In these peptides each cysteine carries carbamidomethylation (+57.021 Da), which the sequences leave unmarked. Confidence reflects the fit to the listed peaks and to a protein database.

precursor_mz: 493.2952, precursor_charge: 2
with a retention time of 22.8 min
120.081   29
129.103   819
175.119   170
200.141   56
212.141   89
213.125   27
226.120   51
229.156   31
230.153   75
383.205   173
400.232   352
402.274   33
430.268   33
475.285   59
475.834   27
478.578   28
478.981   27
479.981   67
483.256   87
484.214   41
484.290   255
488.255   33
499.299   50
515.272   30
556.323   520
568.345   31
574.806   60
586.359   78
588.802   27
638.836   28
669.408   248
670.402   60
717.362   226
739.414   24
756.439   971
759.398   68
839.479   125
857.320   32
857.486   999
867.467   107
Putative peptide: KTSLGVPQR, 0.99
Chemical formula: C42H76N14O13; Calculated monoisotopic mass: 984.5716 Da; Precursor error: +4.3 ppm; Explained intensity: 69%; Bond coverage: 7 of 8; Order not shown by the fragments: P7-Q8
Identified fragments: y1 175.119 | y3 400.232 | y4 499.299 | y5 556.323 | y6 669.408 | y7 756.439 | y8 857.486 | b2 230.153 | b4 430.268 | b6 586.359 | y3-NH3 383.205 | y7-NH3 739.414 | y8-H2O 839.479 | b2-H2O 212.141 | b2-NH3 213.125 | b6-H2O 568.345 | a4 402.274 | parent-H2O 2+ 484.290 | int. PQ 226.120

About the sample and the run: The sample analysed here came from Homo sapiens. Fragmentation was done with HCD.